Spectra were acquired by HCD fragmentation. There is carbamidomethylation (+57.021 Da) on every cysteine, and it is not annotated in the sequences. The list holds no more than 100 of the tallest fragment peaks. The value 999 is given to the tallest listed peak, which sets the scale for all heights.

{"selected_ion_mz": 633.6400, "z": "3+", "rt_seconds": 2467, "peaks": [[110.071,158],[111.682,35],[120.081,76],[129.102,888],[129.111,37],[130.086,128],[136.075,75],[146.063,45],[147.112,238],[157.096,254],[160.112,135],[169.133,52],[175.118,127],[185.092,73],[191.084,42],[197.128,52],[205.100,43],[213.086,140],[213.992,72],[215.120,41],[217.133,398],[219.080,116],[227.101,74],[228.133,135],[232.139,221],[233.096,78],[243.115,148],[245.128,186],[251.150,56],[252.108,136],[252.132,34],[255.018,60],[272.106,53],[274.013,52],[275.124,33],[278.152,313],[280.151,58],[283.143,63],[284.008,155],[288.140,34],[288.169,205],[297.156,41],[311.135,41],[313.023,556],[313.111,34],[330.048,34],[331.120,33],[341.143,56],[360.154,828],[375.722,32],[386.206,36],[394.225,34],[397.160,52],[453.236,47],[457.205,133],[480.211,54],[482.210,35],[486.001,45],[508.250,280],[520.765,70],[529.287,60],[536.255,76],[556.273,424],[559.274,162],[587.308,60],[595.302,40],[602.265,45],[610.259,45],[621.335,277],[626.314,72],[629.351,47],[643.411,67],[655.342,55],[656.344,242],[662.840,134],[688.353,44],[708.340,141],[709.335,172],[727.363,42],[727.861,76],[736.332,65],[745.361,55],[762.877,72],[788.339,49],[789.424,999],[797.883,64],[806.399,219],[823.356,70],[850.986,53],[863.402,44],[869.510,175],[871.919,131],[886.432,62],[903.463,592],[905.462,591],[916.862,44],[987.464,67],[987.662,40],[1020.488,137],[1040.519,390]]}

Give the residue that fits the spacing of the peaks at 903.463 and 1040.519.
Observed 137.056, residue mass 137.059, matched to histidine (H).

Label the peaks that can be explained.
Imm-H (110.071) | Imm-F (120.081) | a2 (129.102) | Imm-R (129.111) | b2 (157.096) | y1 (175.118) | y2 (232.139) | b3 (288.140) | y7-H2O++ (386.206) | y4 (508.250) | y9++ (520.765) | y5 (621.335) | y12++ (662.840) | y13++ (727.363) | y14++ (762.877) | y7 (789.424) | y15-NH3++ (797.883) | y15++ (806.399) | y16-NH3++ (863.402) | y16++ (871.919) | y8-NH3 (886.432) | y8 (903.463) | y9 (1040.519)

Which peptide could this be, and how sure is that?
  GVMSAEGNLHNPALFEGR (confidence 99%)